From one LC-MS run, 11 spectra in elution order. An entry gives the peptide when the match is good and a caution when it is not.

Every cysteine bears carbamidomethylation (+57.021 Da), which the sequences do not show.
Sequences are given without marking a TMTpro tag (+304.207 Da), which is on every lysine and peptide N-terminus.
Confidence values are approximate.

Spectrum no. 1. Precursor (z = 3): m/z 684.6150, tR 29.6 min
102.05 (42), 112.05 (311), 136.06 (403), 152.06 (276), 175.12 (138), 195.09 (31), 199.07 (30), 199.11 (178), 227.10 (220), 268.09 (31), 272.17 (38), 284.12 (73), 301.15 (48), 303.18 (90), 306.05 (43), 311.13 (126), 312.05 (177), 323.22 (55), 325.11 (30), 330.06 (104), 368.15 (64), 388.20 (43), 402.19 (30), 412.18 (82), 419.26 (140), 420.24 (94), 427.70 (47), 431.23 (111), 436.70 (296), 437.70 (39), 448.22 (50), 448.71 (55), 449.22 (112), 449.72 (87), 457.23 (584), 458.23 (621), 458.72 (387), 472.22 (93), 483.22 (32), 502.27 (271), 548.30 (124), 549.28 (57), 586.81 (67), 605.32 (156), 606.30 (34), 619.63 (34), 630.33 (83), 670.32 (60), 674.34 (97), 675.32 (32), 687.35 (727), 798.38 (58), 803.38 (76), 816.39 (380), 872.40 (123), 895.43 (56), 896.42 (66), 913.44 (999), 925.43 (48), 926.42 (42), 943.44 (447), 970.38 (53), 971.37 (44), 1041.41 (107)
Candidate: NEGS[Phospho]ES[Phospho]APEGQAQQR
Assignment confidence: strong
Alternatives: none in contention
Modifications: phosphorylation on S4 and phosphorylation on S6; Chemical formula: C69[13C]7H125N23[15N]2O37P2; Backbone bonds with an ion: 11 of 14
Matched peaks:
E immonium 102.05
y1 175.12
PE-CO internal 199.11
PE internal 227.10
PEG internal 284.12
y2 303.18
PEGQ internal 412.18
b1 419.26
y3 431.23
y8-H2O++ 448.22
y8-NH3++ 448.71
y8++ 457.23
PEGQA internal 483.22
y4 502.27
b2 548.30
b3 605.32
y5 630.33
y6-NH3 670.32
b4-H3PO4 674.34
y6 687.35
y7-H2O 798.38
b5-H3PO4 803.38
y7 816.39
y8-H2O 895.43
y8-NH3 896.42
y8 913.44
b6-H3PO4 970.38
b7-H3PO4 1041.41

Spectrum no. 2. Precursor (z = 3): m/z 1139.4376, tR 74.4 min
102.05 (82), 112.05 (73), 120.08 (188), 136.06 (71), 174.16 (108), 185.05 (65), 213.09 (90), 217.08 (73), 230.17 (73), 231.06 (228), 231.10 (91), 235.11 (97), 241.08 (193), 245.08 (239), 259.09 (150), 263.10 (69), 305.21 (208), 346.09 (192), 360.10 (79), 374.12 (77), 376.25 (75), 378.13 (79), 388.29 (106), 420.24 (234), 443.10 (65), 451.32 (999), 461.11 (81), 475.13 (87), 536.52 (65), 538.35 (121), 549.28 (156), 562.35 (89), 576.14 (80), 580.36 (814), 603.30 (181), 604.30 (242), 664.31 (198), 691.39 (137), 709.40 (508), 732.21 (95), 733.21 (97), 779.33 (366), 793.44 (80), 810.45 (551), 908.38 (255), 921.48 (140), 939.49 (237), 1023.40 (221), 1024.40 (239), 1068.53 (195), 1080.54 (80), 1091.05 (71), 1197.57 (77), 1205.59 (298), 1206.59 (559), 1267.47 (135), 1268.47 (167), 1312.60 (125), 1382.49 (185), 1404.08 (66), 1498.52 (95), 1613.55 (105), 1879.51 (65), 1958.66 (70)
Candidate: DEDDEDDEDDDDDDFDEEETEEK
Assignment confidence: very strong
Alternatives: none in contention
Modifications: only the fixed ones; Chemical formula: C123[13C]14H196N26[15N]4O71; Backbone bonds with an ion: 16 of 22; Cleavage: one end was not made by the enzyme
Matched peaks:
E immonium 102.05
F immonium 120.08
ET-H2O internal 213.09
ED-CO internal 217.08
DD internal 231.06
ET internal 231.10
DF-CO internal 235.11
EE-H2O internal 241.08
ED internal 245.08
EE internal 259.09
DF internal 263.10
whole tag 305.21
DDD internal 346.09
EDD internal 360.10
DEE internal 374.12
DDF internal 378.13
b1 420.24
y1 451.32
DDDD internal 461.11
DDED internal 475.13
b2 549.28
y2-H2O 562.35
y2 580.36
b3 664.31
y3-H2O 691.39
y3 709.40
b4 779.33
y4 810.45
b5 908.38
y5-H2O 921.48
y5 939.49
b6 1023.40
b6 M+1 1024.40
y6 1068.53
y7 1197.57
b8 1267.47
b8 M+1 1268.47
y8 1312.60
b9 1382.49

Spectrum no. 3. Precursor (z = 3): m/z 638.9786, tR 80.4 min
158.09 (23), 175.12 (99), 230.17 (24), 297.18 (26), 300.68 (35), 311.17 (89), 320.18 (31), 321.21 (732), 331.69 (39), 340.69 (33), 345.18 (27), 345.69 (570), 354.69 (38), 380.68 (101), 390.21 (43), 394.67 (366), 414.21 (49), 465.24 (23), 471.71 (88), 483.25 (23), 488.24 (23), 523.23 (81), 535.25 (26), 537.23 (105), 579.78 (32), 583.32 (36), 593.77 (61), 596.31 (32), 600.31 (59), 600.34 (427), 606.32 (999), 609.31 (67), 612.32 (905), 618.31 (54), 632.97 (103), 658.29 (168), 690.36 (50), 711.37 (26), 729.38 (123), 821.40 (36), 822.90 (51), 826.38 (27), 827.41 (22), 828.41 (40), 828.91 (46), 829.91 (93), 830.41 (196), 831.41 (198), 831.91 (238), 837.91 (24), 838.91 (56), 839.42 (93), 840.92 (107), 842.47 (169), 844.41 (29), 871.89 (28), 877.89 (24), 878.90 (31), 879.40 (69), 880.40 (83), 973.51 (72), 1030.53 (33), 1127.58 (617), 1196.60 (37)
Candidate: CRS[Phospho]PGMLEPLGSAR
Assignment confidence: very strong
Alternatives: none in contention
Modifications: phosphorylation on S3; Chemical formula: C70[13C]7H133N22[15N]2O26PS2; Backbone bonds with an ion: 10 of 13
Matched peaks:
y1-NH3 158.09
y1 175.12
y6++ 300.68
b2++ 311.17
b3-H3PO4++ 345.69
y4 390.21
b3++ 394.67
b1 465.24
b5++ 471.71
b6-H3PO4++ 488.24
b6++ 537.23
y6-NH3 583.32
b7++ 593.77
y6 600.34
precursor-H3PO4+++ 606.32
b8-H3PO4++ 609.31
precursor-H2O+++ 632.97
b8++ 658.29
b3-H3PO4 690.36
y7-H2O 711.37
y7 729.38
b12-H2O++ 826.38
y8 842.47
y9 973.51
y10 1030.53
y11 1127.58
y12-H3PO4 1196.60

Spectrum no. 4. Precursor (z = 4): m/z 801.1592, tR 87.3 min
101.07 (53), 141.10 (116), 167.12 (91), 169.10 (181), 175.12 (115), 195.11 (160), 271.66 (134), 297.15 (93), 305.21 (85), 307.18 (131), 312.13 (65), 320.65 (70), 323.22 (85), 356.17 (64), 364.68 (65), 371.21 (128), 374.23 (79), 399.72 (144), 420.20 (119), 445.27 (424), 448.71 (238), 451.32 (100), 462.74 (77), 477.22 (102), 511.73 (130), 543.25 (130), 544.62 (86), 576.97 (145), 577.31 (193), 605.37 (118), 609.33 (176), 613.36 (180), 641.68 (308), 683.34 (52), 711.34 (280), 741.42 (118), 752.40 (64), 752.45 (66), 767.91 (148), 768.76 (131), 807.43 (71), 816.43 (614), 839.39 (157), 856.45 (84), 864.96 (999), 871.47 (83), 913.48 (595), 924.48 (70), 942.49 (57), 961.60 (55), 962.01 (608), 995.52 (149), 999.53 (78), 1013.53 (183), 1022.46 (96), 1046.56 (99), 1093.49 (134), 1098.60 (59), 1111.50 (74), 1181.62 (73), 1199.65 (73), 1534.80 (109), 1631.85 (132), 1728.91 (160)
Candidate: S[Phospho]APAQGGSAPAPPPPPTHTVQHEGFLLR
Assignment confidence: very strong
Alternatives: none in contention
Modifications: phosphorylation on S1; Chemical formula: C134[13C]7H219N38[15N]2O43P; Backbone bonds with an ion: 15 of 27
Matched peaks:
Q immonium 101.07
AP-CO internal 141.10
PP-CO internal 167.12
AP internal 169.10
y1 175.12
PP internal 195.11
PAQ internal 297.15
whole tag 305.21
b2-H3PO4 445.27
b2 543.25
y14+++ 544.62
y15+++ 576.97
y15+++ M+1 577.31
y5 605.37
y16+++ 609.33
b4-H3PO4 613.36
y17+++ 641.68
a4 683.34
b4 711.34
b5-H3PO4 741.42
y13++ 767.91
y14-H2O++ 807.43
y14++ 816.43
b5 839.39
y15++ 864.96
y7 871.47
y16++ 913.48
b8-H3PO4 942.49
y17++ 962.01
y8 999.53
b9-H3PO4 1013.53
b8-H2O 1022.46
b9-H2O 1093.49
y9 1098.60
b9 1111.50
b11-H3PO4 1181.62
y10 1199.65
y13 1534.80
y14 1631.85
y15 1728.91

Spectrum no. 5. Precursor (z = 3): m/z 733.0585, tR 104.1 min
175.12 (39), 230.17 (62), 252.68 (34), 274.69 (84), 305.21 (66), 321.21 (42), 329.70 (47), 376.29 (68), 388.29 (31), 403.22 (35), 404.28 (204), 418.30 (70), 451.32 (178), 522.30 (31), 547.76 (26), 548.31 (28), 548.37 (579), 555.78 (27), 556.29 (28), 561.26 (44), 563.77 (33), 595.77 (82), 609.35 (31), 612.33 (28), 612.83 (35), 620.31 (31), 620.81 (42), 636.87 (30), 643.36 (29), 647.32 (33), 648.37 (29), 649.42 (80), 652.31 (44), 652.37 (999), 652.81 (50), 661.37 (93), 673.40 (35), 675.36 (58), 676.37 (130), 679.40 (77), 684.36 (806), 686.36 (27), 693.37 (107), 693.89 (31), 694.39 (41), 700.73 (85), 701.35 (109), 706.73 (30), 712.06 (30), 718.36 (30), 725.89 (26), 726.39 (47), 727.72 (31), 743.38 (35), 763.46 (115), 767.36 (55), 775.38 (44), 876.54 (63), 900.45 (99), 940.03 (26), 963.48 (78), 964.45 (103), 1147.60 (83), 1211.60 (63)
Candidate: RQS[Phospho]M[Oxidation]AFSILNTPK
Assignment confidence: strong
Alternatives: none in contention
Modifications: phosphorylation on S3 and oxidation on M4; Chemical formula: C81[13C]14H160N21[15N]4O29PS; Backbone bonds with an ion: 6 of 12
Matched peaks:
y2++ 274.69
whole tag 305.21
b3-H3PO4++ 329.70
b4-H3PO4++ 403.22
y1 451.32
y2 548.37
b7-H3PO4++ 555.78
b7-H3PO4++ M+1 556.29
b6++ 561.26
b7-H2O++ 595.77
b8-H3PO4++ 612.33
b8-H3PO4++ M+1 612.83
y3 649.42
b8-H2O++ 652.31
b8-H2O++ M+1 652.81
b10-H3PO4++ 725.89
y4 763.46
y5 876.54

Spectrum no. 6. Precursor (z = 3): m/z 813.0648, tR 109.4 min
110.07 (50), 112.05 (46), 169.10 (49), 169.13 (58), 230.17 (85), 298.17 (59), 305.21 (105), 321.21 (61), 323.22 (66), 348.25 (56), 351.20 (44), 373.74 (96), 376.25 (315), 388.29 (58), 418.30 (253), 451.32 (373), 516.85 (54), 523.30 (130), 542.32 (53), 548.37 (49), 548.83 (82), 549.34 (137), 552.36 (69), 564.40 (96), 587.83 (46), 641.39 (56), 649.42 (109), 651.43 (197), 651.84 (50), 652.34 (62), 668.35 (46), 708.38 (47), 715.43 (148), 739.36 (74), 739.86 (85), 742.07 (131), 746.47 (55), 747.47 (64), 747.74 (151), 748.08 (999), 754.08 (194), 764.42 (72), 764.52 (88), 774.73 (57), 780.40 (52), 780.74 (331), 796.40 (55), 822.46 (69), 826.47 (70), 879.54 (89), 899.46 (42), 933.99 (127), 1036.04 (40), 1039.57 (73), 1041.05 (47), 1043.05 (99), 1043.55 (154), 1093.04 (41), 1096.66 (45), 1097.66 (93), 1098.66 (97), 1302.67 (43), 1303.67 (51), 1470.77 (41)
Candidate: APS[Phospho]VANIGS[Phospho]HCDLSLK
Assignment confidence: strong
Alternatives: none in contention
Modifications: phosphorylation on S3 and phosphorylation on S9; Chemical formula: C86[13C]14H169N23[15N]4O36P2S; Backbone bonds with an ion: 7 of 15
Matched peaks:
H immonium 110.07
whole tag 305.21
a1 348.25
b1 376.25
y1 451.32
b3-H3PO4 542.32
y2 564.40
b4-H3PO4 641.39
y3 651.43
y9-H3PO4++ 651.84
y9-H3PO4++ M+1 652.34
y10-H3PO4++ 708.38
y4 764.52
precursor-H3PO4+++ 780.40
b6-H3PO4 826.47
y5 879.54
y6 1039.57
y9-H3PO4 1302.67
y9-H3PO4 M+1 1303.67

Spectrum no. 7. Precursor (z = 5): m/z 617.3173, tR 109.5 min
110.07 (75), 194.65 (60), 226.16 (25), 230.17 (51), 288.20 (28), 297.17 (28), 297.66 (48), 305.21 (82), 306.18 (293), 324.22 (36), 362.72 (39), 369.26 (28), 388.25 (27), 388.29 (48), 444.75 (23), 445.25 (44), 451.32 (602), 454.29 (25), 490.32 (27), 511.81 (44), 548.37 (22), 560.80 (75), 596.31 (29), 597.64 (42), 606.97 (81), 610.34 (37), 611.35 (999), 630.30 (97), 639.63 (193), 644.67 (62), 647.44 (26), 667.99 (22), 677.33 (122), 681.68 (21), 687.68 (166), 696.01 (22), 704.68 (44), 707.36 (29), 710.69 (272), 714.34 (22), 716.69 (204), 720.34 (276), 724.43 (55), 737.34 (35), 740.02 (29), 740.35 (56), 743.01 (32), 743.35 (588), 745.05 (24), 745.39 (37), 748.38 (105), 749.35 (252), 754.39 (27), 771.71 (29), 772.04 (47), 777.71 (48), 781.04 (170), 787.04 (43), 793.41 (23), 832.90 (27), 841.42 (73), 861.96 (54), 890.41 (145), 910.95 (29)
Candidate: KTS[Phospho]DANETEDHLESLICK
Assignment confidence: moderate
Alternatives: KT[Phospho]SDANETEDHLESLICK, very weak
Positional isomers that this scan does not fully resolve.
Matched peaks (first sequence):
H immonium 110.07
y1++ 226.16
y2-NH3++ 297.66
whole tag 305.21
y2++ 306.18
y3++ 362.72
b1++ 369.26
y1 451.32
b3-H3PO4++ 454.29
b4-H3PO4++ 511.81
b4++ 560.80
b5++ 596.31
y2 611.35
b11+++ 639.63
b12+++ 677.33
b13+++ 720.34
y3 724.43
b14+++ 749.35
b15+++ 787.04
b9++ 832.90
b10-H3PO4++ 841.42
b10++ 890.41

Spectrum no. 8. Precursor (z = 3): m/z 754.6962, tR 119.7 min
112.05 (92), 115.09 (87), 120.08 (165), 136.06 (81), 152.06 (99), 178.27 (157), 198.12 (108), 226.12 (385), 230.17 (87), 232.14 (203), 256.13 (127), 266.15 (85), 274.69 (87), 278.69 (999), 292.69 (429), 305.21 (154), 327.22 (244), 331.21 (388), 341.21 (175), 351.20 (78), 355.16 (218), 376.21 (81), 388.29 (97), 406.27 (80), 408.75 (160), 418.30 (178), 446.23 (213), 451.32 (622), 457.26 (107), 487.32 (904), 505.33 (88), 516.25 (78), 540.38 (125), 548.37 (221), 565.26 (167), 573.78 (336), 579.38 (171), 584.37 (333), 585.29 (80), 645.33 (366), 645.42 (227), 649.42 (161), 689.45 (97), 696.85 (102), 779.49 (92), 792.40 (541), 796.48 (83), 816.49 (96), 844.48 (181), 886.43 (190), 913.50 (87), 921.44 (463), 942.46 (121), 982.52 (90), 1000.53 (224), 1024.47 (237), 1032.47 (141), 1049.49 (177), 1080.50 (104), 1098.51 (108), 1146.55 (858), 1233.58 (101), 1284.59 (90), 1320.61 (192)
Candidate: LS[Phospho]PPYSSPQEFAQDVGR
Assignment confidence: very strong
Alternatives: none in contention
Modifications: phosphorylation on S2; Chemical formula: C91[13C]7H150N23[15N]2O34P; Backbone bonds with an ion: 12 of 16
Matched peaks:
F immonium 120.08
PQ-CO internal 198.12
PQ internal 226.12
y2 232.14
whole tag 305.21
y3 331.21
PQE internal 355.16
b1 418.30
y4 446.23
b2-H3PO4 487.32
y9-H2O++ 516.25
y10-NH3++ 565.26
y10++ 573.78
b3-H3PO4 584.37
b2 585.29
y6 645.33
y7 792.40
b5-H3PO4 844.48
y8 921.44
b5 942.46
y9-NH3 1032.47
y9 1049.49
b7-H2O 1098.51
y10 1146.55
y11 1233.58
y12 1320.61

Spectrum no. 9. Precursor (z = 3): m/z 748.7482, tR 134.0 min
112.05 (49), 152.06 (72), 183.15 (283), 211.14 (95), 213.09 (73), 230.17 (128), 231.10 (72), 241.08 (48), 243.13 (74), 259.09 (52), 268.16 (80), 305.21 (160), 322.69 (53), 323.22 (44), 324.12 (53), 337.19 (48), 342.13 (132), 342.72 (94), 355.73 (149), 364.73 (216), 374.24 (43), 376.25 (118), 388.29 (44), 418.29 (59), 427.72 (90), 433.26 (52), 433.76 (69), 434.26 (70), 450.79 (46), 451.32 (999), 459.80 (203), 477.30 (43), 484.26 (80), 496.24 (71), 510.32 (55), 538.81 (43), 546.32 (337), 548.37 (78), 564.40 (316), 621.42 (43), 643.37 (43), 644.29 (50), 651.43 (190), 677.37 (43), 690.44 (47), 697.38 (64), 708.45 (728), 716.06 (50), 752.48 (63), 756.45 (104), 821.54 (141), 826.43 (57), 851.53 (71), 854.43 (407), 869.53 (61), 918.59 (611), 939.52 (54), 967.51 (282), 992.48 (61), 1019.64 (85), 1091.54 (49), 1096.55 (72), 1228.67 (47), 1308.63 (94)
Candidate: ATS[Phospho]PLIEETPIGSIK
Assignment confidence: very strong
Alternatives: none in contention
Modifications: phosphorylation on S3; Chemical formula: C85[13C]14H169N18[15N]4O33P; Backbone bonds with an ion: 13 of 14
Matched peaks:
PL-CO internal 183.15
PL internal 211.14
ET-H2O internal 213.09
ET internal 231.10
EE-H2O internal 241.08
IE internal 243.13
EE internal 259.09
PIG internal 268.16
whole tag 305.21
b1 376.25
y6-H2O++ 450.79
y1 451.32
y6++ 459.80
b2 477.30
y7++ 510.32
b3-H3PO4 546.32
y2 564.40
b4-H3PO4 643.37
b3 644.29
y3 651.43
y4-H2O 690.44
y4 708.45
b5-H3PO4 756.45
y5 821.54
a5 826.43
b5 854.43
b6-H3PO4 869.53
y6 918.59
a6 939.52
b6 967.51
y7 1019.64
b7 1096.55
b9-H3PO4 1228.67
b9-H2O 1308.63

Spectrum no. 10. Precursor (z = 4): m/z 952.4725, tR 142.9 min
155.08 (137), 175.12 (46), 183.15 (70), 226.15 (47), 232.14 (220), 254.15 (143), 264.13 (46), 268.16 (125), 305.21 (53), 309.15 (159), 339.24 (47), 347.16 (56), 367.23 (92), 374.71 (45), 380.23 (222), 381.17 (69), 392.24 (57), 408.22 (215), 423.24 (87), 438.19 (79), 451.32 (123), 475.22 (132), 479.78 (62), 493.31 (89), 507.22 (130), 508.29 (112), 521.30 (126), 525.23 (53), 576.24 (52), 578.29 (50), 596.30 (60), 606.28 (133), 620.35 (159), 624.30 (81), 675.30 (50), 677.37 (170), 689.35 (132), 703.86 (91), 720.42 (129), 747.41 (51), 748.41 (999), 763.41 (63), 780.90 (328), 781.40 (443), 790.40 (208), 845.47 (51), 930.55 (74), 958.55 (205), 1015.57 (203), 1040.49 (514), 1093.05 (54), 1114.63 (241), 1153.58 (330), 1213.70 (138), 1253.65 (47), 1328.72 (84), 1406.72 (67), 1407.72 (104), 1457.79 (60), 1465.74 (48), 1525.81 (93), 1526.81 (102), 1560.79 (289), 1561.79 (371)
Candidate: SLDGAPIGVVDQS[Phospho]PPGEGSVPGPGVISYTTIQDGR
Assignment confidence: strong
Alternatives: none in contention
Modifications: phosphorylation on S13; Chemical formula: C156[13C]7H262N41[15N]2O59P; Backbone bonds with an ion: 20 of 34
Matched peaks:
PG internal 155.08
y1 175.12
y2 232.14
VPG internal 254.15
PIG internal 268.16
whole tag 305.21
PGPG internal 309.15
y3 347.16
PIGV internal 367.23
PPGE internal 381.17
b1 392.24
PGPGV internal 408.22
PPGEG internal 438.19
y4 475.22
PGPGVI internal 521.30
PPGEGS internal 525.23
b3 620.35
b4 677.37
y6 689.35
y13++ 703.86
a5 720.42
b5 748.41
y15++ 780.90
y15++ M+1 781.40
y7 790.40
b6 845.47
a7 930.55
b7 958.55
b8 1015.57
y9 1040.49
b9 1114.63
y10 1153.58
b10 1213.70
b11 1328.72
y13 1406.72
y13 M+1 1407.72
b13-H3PO4 1525.81
b13-H3PO4 M+1 1526.81
y15 1560.79
y15 M+1 1561.79

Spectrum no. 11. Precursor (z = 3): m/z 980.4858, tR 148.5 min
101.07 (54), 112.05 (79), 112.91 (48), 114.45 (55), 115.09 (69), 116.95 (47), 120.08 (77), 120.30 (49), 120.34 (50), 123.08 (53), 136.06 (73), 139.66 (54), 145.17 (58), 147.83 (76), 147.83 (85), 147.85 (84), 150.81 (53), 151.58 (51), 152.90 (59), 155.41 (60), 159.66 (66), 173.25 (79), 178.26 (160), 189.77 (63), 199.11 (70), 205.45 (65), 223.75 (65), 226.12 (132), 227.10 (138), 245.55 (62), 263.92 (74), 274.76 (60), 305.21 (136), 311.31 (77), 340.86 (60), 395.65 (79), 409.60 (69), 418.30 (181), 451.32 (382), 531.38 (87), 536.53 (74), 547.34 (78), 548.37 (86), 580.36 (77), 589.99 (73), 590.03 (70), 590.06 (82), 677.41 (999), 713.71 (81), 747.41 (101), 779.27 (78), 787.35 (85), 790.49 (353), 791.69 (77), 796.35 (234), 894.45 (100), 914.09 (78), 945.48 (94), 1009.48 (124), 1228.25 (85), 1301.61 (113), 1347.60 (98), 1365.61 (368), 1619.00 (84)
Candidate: IEEAM[Oxidation]DGS[Phospho]ETPQ[Deamidated]LFTVLPEK
Assignment confidence: moderate
Alternatives: none in contention
Matched peaks:
F immonium 120.08
TP internal 199.11
PQ[Deamidated] internal 227.10
whole tag 305.21
b1 418.30
y1 451.32
b2 547.34
y2 580.36
y3 677.41
b4 747.41
y4 790.49
b5 894.45
b6-CH4SO 945.48
b6 1009.48
b10-H3PO4 1365.61

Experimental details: Phosphoproteomics runs (pSer/pThr/pTyr) of TMT-labelled multiplexed samples, acquired in several TMT batches, each fractionated before LC-MS. TMT-labelled peptides enriched for phosphopeptides (pS/pT/pY), fractionated, analysed by LC-MS with a 180 min gradient. Recorded for this sample: fraction: 1. Digestion was done with trypsin. Ion dissociation was performed by HCD.